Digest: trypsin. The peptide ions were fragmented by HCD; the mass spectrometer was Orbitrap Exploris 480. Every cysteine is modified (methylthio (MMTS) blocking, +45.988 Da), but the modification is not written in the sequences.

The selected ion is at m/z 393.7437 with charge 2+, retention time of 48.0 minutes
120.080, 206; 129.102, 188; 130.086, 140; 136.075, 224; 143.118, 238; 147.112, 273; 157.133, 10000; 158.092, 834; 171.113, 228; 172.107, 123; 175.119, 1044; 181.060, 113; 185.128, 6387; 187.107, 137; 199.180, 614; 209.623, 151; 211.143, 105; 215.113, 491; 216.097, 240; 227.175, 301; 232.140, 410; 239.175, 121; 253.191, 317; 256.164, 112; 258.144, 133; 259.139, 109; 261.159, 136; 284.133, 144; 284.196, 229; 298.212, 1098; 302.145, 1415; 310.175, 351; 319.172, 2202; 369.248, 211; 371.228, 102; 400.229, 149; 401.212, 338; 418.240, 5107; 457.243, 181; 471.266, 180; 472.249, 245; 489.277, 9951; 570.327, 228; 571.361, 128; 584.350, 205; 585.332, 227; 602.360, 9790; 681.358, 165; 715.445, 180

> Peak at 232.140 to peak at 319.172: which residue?
Peak-to-peak difference 87.032; matches serine (S), residue mass 87.032.

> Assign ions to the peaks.
143.118: internal-AV-CO
157.133: a2
158.092: y1-NH3
171.113: internal-AV
175.119: y1
185.128: b2
187.107: internal-VS
199.180: internal-LL-CO
209.623: y4++
215.113: y2-NH3
227.175: internal-LL
232.140: y2
258.144: internal-AVS
284.196: internal-LAV
298.212: b3
302.145: y3-NH3
319.172: y3
369.248: b4
371.228: internal-LAVS
400.229: y4-H2O
401.212: y4-NH3
418.240: y4
471.266: y5-H2O
472.249: y5-NH3
489.277: y5
584.350: y6-H2O
585.332: y6-NH3
602.360: y6
715.445: y7

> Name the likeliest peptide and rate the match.
1. ALLAVSGR [99%]

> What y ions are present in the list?
y1, y2, y3, y4, y5, y6 and y7.